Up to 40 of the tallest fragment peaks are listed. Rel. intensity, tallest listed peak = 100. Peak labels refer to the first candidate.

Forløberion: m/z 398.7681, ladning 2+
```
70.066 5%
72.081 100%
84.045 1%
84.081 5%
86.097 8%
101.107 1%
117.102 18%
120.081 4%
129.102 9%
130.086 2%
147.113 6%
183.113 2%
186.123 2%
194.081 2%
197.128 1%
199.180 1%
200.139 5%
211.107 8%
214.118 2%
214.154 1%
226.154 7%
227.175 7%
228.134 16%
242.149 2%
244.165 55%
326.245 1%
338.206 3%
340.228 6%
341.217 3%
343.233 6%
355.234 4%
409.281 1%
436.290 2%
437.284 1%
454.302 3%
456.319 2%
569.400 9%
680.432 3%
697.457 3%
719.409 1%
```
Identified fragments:
- 147.113: y1
- 244.165: y2
- 343.233: y3
- 456.319: y4
- 569.400: y5
- 697.457: y6
- 228.134: b2
- 341.217: b3
- 454.302: b4
- 129.102: y1-H2O
- 130.086: y1-NH3
- 226.154: y2-H2O
- 680.432: y6-NH3
- 211.107: b2-NH3
- 436.290: b4-H2O
- 200.139: a2
- 197.128: internal VP
- 199.180: internal LL-CO
- 214.154: internal QL-CO
- 227.175: internal LL
- 242.149: internal QL
- 326.245: internal LLV
- 355.234: internal QLL
- 70.066: imm. P
- 72.081: imm. V
- 84.045: imm. Q-NH3
- 84.081: imm. K-NH3
- 86.097: imm. L/I
- 101.107: imm. K
Sequence: VQLLVPK (almost certain, 99%)
Elemental formula: C38H69N9O9; Theoretical neutral mass: 795.5218 Da; Intensity explained: 87%; Bond coverage: 6 of 6; Neutral mass: 795.522 Da

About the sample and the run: organism=Xenopus laevis. The proteins were cleaved with trypsin. Spectra from Q Exactive Plus.